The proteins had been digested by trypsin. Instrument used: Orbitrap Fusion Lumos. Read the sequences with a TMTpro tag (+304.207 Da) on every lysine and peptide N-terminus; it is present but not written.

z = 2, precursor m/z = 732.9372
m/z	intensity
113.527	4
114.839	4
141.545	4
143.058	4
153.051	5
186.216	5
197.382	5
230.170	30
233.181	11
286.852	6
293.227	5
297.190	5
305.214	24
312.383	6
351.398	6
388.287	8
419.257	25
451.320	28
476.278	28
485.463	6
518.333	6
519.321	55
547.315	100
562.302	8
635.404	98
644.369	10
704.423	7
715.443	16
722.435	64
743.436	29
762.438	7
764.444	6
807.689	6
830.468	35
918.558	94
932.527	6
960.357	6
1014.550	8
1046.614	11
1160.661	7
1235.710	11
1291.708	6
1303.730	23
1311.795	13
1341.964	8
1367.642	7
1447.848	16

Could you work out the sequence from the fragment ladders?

At charge 2+, a precursor m/z of 732.9372 gives a neutral mass of 1463.860 Da.

y series, reading in from the C-terminus, initial value water plus a proton (19.018):
y1 451.320: +432.302 = K(+304.21)
y3 635.404: +184.084 = a gap that fits P + S (order open)
y4 722.435: +87.031 = S
y6 918.558: +196.123 = a gap that fits P + V (order open)
y ion 1046.614: +128.056 = a gap that fits Q, or A + G (order open)
From the end of the y ladder to the whole peptide (MH+): 418.25 = N with the terminal +304.21

b ions read from the N-terminal end; the starting point is a proton (1.007):
b1 419.257: +418.250 = N with the terminal +304.21
b2 476.278: +57.021 = G
b3 547.315: +71.037 = A
b4 644.369: +97.054 = P
b5 743.436: +99.067 = V
b6 830.468: +87.032 = S
b8 1014.550: +184.082 = a gap that fits P + S (order open)
End of the b ladder to MH+ - H2O: 432.31 = K(+304.21)

These steps get as far as NGAPVS[184.082 Da]K, leaving the gaps open.

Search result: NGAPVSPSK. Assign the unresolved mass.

- PS: calculated 184.085, observed 184.082
The peptide's calculated mass is 1463.859 Da.

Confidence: 99%
Assignments:
547.32  b3
635.40  y3
918.56  y6
722.44  y4
519.32  a3
830.47  b6
743.44  b5
476.28  b2
451.32  y1
419.26  b1
305.21  whole tag
715.44  a5
1046.61  y8
644.37  b4
1014.55  b8
704.42  y4-18